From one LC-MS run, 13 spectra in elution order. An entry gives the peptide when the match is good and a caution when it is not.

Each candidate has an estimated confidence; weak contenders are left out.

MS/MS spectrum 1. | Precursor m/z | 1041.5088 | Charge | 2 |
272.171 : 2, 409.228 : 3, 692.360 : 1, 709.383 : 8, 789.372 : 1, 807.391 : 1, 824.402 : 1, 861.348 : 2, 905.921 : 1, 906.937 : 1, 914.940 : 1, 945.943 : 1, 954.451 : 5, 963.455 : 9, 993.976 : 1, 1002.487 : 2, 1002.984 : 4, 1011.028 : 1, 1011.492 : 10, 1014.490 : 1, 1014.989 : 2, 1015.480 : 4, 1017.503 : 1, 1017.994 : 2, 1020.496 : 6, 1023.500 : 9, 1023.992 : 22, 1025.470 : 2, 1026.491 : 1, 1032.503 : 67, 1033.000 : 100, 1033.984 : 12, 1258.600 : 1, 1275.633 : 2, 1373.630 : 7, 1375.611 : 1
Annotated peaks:
mz,ion
272.171,y2
409.228,y3
692.360,y6-NH3
709.383,y6
807.391,y7-NH3
824.402,y7
861.348,b8
905.921,b16 2+
906.937,y16-H2O 2+
945.943,b17-NH3 2+
954.451,b17 2+
1032.503,parent-H2O 2+
1033.000,parent-NH3 2+
1258.600,b11
1373.630,b12
Shortlist:
  NHHGSAQEQLRDGSRHPR [fairly confident]
Chemical formula: C83H132N36O28; Mass error: +0.9 ppm; Cleavages seen: 6 of 17; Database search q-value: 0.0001; Organism: Homo sapiens

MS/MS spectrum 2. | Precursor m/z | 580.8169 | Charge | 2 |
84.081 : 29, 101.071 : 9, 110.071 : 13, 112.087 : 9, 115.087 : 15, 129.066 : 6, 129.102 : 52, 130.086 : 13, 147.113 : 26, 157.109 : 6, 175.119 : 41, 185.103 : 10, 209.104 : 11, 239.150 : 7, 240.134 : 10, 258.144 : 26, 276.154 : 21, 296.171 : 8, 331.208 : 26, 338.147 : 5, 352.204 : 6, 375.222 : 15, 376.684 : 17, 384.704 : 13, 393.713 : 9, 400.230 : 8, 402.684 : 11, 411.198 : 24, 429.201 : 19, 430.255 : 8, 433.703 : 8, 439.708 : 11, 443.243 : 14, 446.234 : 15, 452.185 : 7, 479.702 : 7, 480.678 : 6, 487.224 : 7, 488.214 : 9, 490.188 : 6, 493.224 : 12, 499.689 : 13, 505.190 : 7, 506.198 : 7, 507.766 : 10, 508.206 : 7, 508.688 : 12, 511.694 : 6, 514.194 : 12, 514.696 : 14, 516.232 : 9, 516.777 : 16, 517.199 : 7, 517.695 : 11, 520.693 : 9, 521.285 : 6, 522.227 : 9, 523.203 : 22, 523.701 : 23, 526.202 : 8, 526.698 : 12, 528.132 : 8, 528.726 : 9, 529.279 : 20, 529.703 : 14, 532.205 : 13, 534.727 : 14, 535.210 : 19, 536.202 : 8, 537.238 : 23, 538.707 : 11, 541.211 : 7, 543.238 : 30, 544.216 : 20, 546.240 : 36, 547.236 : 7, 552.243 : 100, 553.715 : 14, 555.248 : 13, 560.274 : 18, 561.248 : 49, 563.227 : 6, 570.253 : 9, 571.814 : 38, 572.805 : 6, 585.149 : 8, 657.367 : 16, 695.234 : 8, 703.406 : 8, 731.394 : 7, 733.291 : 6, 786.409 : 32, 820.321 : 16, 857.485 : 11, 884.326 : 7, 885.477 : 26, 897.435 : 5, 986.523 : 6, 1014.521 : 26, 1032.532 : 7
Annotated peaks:
mz,ion
84.081,immonium K-NH3
112.087,immonium R-NH3
129.102,y1-H2O
130.086,y1-NH3
147.113,y1
258.144,y2-H2O
276.154,y2
375.222,y3
384.704,b7-H2O 2+
393.713,b7 2+
400.230,b4
443.243,b8 2+
507.766,b9 2+
571.814,parent-H2O 2+
657.367,b6
786.409,b7
857.485,a8
885.477,b8
986.523,y9-H2O
1014.521,b9
Shortlist:
  RSGVEKEVEK [confident]
Chemical formula: C48H85N15O18; Mass error: -0.4 ppm; Cleavages seen: 5 of 9; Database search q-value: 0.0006; Organism: Homo sapiens

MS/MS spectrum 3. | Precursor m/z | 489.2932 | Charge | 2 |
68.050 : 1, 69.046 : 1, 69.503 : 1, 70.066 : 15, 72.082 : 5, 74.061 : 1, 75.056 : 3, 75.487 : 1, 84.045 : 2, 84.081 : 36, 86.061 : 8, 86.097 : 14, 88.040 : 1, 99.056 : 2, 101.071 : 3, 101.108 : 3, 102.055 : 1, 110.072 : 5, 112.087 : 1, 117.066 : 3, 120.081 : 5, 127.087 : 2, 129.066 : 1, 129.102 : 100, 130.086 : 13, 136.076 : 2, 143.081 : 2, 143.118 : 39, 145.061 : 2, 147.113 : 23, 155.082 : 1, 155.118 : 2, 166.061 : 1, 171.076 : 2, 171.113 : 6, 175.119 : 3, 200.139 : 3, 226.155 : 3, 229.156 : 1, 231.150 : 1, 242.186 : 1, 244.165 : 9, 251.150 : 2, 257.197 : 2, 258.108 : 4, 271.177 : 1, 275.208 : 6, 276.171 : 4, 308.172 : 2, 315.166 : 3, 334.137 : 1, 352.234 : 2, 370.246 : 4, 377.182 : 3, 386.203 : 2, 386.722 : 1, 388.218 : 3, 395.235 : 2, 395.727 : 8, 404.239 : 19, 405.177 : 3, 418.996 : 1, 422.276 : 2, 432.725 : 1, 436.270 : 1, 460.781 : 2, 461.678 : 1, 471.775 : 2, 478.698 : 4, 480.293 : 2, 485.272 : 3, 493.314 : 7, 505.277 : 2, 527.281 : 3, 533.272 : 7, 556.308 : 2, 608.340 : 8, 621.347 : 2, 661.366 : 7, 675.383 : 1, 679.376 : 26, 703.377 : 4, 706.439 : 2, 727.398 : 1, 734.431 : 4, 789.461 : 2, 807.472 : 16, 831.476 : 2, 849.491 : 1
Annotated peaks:
mz,ion
70.066,immonium P
84.081,immonium K-NH3
88.040,immonium D
101.108,a1
120.081,immonium F
129.102,y1-H2O
130.086,y1-NH3
147.113,y1
257.197,b2
275.208,y2
422.276,y3
556.308,b5
675.383,a6
703.377,b6
831.476,b7
849.491,y7
Shortlist:
  KKPSDFKK [tentative]

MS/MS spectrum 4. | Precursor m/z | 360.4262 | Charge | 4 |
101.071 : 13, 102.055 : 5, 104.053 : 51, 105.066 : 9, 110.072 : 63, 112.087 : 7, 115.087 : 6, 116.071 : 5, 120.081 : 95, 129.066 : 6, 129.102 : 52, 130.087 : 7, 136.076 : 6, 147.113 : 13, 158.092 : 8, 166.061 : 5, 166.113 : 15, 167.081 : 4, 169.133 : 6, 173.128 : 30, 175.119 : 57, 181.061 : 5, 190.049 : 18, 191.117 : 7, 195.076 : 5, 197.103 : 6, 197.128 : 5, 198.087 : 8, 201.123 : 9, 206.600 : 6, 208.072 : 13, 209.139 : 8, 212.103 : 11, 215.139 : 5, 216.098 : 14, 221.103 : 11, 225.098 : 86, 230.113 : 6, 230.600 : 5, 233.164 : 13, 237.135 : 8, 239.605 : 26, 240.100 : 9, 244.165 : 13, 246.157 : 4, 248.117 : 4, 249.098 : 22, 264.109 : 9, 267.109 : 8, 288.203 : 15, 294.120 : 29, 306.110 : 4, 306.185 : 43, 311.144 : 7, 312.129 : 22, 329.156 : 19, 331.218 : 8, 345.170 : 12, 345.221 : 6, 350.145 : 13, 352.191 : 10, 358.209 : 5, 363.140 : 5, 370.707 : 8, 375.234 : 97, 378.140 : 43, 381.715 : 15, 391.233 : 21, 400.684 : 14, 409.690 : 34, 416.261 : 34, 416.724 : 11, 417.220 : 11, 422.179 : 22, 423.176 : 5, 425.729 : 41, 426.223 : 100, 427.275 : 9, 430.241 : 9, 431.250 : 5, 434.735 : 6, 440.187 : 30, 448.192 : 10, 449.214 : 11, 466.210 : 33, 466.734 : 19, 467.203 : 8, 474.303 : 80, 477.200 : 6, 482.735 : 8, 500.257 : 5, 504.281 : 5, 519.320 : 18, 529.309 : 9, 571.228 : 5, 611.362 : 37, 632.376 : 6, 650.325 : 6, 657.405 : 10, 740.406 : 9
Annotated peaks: no ion series assigned
Shortlist: unidentified

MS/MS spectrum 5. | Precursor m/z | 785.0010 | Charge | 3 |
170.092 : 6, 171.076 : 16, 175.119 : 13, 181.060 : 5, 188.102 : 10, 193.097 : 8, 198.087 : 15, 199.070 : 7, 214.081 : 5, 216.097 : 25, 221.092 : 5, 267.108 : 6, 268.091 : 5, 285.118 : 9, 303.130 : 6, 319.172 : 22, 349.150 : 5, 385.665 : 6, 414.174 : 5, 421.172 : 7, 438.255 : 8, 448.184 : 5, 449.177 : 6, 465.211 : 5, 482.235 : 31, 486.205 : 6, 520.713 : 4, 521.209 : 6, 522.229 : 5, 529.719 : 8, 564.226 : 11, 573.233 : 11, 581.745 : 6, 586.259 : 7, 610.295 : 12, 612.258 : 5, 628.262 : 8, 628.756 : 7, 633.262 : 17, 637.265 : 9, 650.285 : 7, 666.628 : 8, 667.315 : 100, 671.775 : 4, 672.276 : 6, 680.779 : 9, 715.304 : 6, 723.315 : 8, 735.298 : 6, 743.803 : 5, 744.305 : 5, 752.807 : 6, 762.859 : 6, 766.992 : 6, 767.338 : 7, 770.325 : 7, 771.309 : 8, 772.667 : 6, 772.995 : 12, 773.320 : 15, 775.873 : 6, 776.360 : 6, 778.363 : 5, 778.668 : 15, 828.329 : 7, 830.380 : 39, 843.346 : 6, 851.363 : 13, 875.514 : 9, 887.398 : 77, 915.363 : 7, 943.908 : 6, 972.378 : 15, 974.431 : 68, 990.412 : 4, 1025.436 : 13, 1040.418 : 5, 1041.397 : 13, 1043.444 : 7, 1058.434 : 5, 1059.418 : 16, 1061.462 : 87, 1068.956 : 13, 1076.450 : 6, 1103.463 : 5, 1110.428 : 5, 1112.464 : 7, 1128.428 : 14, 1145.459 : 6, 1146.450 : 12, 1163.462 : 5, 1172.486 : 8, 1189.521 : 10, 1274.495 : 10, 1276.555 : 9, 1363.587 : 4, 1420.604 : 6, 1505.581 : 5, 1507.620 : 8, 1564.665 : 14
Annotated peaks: no ion series assigned
Shortlist: no reliable match

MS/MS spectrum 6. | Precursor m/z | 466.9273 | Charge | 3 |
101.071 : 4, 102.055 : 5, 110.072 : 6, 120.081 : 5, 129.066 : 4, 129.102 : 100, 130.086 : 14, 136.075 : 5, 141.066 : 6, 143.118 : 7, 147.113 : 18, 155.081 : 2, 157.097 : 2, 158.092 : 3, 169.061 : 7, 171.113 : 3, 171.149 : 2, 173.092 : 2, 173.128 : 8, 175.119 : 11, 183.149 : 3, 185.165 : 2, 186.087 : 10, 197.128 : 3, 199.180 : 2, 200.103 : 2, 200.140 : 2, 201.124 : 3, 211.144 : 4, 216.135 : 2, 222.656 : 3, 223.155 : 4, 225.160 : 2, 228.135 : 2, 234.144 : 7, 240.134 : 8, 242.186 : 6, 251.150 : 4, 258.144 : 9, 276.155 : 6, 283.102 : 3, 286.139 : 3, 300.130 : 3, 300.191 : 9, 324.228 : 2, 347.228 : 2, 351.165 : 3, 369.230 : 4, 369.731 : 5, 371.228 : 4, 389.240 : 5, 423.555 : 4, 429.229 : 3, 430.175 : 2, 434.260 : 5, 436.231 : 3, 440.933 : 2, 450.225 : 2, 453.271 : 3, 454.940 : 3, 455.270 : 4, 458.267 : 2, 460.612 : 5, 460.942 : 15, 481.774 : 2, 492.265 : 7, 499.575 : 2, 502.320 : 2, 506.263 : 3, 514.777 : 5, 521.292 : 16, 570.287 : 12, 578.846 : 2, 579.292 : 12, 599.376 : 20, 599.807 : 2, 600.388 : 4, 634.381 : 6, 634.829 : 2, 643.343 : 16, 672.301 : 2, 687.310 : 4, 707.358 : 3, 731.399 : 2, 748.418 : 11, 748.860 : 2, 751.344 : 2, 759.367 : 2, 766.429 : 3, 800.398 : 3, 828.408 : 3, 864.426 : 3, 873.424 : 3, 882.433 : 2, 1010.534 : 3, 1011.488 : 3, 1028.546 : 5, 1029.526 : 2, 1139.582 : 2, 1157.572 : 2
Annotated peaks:
mz,ion
102.055,immonium E
129.102,y1-H2O
130.086,y1-NH3
147.113,y1
216.135,y2-H2O
225.160,b2-NH3
234.144,y2
242.186,b2
347.228,y3
371.228,b3
429.229,y11 3+
506.263,y9-NH3 2+
514.777,y9 2+
570.287,y10-H2O 2+
579.292,y10 2+
634.829,y11-NH3 2+
643.343,y11 2+
1010.534,y9-H2O
1028.546,y9
1139.582,y10-H2O
Shortlist:
  LKEPPVDIC(cam)LSK [fairly confident]
Chemical formula: C62H107N15O19S; Mass error: +0.9 ppm; Cleavages seen: 6 of 11; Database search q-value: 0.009; Organism: Homo sapiens

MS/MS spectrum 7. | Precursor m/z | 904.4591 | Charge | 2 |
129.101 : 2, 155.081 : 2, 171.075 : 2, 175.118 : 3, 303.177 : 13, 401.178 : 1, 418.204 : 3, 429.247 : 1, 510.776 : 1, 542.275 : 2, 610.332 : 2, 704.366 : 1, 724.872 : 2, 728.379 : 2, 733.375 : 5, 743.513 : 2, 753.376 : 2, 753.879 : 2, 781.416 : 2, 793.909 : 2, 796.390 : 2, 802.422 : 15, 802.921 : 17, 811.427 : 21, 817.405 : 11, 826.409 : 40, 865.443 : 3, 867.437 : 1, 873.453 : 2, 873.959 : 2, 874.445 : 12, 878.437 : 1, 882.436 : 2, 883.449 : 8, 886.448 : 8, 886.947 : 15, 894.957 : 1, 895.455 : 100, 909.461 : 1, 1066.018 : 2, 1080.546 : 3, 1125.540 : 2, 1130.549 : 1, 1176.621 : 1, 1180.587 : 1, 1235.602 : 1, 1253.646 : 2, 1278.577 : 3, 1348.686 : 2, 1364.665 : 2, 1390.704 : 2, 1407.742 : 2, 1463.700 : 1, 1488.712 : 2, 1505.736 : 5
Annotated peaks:
mz,ion
155.081,PG internal
175.118,y1
303.177,y3
401.178,y4-NH3
418.204,y4
610.332,b6
728.379,y7
753.376,b15 2+
753.879,b15 2+ isotope
796.390,b8
802.422,y16-H2O 2+
802.921,y16-NH3 2+
811.427,y16 2+
817.405,b17 2+
867.437,y17-NH3 2+
895.455,parent-H2O 2+
1080.546,b11
1180.587,y12-H2O
1390.704,b14
1488.712,b15-NH3
1505.736,b15
Shortlist:
  GEPGLRGEIGNPGRDGAR [fairly confident]
Chemical formula: C73H122N28O26; Mass error: -2.7 ppm; Cleavages seen: 7 of 17; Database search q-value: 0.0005; Organism: Homo sapiens

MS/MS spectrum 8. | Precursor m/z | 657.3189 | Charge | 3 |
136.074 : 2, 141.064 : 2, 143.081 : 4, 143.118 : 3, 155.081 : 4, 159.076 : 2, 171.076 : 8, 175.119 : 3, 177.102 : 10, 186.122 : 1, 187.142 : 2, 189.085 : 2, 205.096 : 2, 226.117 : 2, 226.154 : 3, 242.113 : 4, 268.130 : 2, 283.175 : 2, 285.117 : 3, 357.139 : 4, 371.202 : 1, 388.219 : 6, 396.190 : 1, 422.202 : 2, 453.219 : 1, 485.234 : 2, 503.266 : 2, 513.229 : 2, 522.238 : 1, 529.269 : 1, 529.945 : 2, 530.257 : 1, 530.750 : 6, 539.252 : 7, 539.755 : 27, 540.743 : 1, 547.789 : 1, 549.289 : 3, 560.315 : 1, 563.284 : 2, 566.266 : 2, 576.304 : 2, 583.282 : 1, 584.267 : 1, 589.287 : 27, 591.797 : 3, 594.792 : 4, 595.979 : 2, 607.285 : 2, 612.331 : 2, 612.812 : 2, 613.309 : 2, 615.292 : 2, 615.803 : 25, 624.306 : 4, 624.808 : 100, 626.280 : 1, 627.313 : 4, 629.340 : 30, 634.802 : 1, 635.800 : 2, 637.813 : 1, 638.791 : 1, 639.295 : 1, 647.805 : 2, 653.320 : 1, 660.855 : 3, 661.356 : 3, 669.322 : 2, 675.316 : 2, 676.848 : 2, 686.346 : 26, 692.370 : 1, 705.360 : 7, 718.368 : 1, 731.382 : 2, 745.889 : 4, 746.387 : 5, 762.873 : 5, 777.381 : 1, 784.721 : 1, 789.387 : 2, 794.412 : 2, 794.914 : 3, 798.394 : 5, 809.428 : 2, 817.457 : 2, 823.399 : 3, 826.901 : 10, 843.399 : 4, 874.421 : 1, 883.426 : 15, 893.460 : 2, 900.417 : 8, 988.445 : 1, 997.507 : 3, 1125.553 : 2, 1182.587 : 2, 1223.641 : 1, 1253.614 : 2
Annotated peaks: no ion series assigned
Shortlist: unknown

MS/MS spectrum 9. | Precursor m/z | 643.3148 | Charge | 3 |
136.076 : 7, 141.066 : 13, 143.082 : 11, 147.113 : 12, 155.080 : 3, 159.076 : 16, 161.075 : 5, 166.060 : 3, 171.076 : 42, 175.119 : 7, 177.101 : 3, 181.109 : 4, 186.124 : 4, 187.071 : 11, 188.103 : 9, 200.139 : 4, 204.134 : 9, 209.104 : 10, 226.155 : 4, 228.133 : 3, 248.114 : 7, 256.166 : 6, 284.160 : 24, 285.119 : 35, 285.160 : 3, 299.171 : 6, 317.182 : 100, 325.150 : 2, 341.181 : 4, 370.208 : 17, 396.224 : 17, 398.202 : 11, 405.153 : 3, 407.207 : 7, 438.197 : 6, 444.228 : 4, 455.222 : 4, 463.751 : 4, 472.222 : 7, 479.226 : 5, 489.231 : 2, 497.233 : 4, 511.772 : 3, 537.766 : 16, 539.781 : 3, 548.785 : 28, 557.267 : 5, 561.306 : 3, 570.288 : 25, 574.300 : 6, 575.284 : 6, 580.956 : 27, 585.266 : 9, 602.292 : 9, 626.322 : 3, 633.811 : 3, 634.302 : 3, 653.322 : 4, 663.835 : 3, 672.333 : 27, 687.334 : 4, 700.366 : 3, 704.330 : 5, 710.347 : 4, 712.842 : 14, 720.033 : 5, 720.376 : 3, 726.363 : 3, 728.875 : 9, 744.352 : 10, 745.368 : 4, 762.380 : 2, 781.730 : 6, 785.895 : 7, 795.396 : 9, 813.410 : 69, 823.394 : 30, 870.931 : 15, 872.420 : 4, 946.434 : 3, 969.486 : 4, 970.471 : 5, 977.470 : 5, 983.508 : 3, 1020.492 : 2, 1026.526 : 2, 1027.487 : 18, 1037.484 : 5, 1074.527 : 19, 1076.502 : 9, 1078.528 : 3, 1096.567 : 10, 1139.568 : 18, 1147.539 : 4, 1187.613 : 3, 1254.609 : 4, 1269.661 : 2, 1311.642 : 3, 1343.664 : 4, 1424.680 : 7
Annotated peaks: no ion series assigned
Shortlist: unknown

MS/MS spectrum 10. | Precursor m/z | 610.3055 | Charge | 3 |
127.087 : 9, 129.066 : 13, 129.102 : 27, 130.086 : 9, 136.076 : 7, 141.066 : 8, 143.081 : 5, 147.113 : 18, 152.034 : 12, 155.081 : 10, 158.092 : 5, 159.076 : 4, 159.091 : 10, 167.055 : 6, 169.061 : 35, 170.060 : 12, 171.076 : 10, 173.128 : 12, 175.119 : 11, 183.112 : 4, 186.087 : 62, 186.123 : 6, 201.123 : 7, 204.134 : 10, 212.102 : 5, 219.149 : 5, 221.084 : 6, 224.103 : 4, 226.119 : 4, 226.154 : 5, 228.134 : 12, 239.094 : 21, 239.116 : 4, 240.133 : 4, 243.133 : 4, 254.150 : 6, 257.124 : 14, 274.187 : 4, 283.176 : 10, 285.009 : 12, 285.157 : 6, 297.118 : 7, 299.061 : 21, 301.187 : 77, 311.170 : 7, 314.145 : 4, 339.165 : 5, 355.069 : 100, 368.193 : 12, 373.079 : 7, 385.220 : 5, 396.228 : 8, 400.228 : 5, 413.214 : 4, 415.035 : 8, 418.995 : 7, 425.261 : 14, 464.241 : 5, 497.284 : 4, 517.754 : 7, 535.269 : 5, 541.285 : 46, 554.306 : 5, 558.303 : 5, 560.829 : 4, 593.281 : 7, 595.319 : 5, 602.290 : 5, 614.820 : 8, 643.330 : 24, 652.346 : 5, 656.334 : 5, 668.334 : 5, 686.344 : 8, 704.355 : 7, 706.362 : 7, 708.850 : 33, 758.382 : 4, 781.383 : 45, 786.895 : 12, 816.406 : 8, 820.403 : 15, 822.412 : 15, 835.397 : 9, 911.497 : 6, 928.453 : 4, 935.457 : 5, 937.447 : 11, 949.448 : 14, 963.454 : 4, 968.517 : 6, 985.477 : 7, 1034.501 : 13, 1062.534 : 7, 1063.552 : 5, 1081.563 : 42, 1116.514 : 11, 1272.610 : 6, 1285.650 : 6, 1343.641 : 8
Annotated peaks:
mz,ion
129.102,y1-H2O
130.086,y1-NH3
147.113,y1
158.092,a2
169.061,b2-NH3
186.087,b2
186.123,y2-H2O
204.134,y2
228.134,AGV internal
239.116,b3-H2O
257.124,b3
283.176,y3-H2O
297.118,b4-NH3
301.187,y3
314.145,b4
385.220,a5
413.214,b5
541.285,y12 2+
614.820,y13 2+
643.330,y14 2+
668.334,y8-H2O
686.344,y8
708.850,y15 2+
758.382,y16 2+
786.895,y17 2+
822.412,y18 2+
911.497,y10
968.517,y11
1063.552,y12-H2O
1081.563,y12
1285.650,y14
Shortlist:
  GQAGVMGFP(ox)GPKGAAGEPGK [confident]
Chemical formula: C79H125N23O25S; Mass error: +0.5 ppm; Cleavages seen: 13 of 19; Organism: Homo sapiens

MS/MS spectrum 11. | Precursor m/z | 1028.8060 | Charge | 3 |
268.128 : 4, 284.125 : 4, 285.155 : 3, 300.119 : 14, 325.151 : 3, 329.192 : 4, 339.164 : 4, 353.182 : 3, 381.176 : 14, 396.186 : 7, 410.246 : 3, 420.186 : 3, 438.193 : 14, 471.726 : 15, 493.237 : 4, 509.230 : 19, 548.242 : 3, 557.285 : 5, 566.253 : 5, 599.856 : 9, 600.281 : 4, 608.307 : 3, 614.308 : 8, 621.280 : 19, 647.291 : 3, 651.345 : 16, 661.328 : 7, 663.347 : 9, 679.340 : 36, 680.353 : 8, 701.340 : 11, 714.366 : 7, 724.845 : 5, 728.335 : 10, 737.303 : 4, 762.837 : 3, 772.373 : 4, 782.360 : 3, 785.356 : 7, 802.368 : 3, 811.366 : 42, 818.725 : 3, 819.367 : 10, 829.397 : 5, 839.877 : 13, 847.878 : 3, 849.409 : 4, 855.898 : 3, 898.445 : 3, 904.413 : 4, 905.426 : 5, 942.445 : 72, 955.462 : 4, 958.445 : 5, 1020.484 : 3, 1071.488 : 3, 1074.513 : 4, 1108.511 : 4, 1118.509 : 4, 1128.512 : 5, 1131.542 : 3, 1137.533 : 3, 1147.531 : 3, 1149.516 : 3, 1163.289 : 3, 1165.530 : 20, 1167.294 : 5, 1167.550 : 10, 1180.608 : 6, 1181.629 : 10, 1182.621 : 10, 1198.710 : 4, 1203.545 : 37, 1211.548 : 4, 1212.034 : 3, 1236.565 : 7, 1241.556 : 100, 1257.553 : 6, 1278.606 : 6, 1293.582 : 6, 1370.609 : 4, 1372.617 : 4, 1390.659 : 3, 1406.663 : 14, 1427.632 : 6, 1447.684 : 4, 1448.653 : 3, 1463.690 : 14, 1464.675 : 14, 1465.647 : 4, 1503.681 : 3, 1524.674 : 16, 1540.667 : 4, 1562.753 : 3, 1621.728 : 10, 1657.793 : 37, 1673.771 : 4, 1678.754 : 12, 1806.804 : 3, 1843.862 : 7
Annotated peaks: no ion series assigned
Shortlist: unknown

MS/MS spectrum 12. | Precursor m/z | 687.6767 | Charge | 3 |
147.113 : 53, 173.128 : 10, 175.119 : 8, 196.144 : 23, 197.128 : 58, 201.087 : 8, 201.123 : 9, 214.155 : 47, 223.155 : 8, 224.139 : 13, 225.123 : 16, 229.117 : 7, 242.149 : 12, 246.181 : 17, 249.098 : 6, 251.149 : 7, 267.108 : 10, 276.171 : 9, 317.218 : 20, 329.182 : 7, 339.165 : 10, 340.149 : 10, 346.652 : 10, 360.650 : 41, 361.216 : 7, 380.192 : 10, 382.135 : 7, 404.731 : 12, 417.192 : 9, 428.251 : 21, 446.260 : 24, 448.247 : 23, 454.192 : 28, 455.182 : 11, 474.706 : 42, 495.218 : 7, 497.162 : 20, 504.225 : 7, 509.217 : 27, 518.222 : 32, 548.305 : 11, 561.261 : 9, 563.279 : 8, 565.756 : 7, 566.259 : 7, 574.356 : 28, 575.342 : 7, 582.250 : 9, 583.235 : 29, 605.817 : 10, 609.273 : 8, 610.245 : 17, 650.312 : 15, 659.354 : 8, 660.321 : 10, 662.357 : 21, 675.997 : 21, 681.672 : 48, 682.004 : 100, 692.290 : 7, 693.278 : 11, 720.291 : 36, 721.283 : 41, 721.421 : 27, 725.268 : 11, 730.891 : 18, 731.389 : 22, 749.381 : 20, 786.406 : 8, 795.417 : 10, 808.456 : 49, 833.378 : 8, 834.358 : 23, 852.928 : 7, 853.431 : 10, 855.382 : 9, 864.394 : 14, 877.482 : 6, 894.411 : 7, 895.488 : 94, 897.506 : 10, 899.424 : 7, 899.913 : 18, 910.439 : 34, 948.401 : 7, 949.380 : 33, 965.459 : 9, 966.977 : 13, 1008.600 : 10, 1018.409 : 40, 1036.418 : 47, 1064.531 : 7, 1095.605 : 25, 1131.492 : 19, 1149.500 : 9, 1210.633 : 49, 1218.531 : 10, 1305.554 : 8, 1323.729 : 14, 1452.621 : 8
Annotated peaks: no ion series assigned
Shortlist: not identified

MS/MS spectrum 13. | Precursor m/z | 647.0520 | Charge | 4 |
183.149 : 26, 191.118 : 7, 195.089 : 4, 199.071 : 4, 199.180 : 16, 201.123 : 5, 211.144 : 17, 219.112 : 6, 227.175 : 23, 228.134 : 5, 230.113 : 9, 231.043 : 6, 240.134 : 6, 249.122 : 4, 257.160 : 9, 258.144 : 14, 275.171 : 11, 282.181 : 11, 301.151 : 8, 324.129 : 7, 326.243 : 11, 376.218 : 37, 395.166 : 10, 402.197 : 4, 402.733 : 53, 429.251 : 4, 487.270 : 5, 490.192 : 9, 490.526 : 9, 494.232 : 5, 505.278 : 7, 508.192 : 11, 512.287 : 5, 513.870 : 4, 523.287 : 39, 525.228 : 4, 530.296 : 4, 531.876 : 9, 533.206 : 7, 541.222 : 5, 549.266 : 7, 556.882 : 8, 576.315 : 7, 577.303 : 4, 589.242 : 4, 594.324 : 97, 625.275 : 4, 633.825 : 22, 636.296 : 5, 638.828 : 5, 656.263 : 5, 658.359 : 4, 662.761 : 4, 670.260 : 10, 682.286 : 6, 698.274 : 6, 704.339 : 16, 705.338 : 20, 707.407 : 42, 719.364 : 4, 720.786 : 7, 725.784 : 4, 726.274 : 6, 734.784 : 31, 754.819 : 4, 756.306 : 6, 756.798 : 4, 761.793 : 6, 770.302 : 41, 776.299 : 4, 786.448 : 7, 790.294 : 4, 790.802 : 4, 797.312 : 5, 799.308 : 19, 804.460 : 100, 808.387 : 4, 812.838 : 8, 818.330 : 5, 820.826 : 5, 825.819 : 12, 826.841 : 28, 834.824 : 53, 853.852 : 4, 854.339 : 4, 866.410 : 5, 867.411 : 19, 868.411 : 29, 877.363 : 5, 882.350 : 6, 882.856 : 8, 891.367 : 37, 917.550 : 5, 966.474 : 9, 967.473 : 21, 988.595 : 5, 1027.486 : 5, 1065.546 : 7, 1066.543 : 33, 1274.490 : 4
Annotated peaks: no ion series assigned
Shortlist: no peptide assigned

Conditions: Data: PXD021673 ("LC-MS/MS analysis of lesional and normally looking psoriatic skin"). Taxon: Homo sapiens. Recorded for this sample: material: healthy skin; clinical group: healthy volunteer. The sample was digested using trypsin. Fragment spectra were generated by HCD and measured on Q Exactive.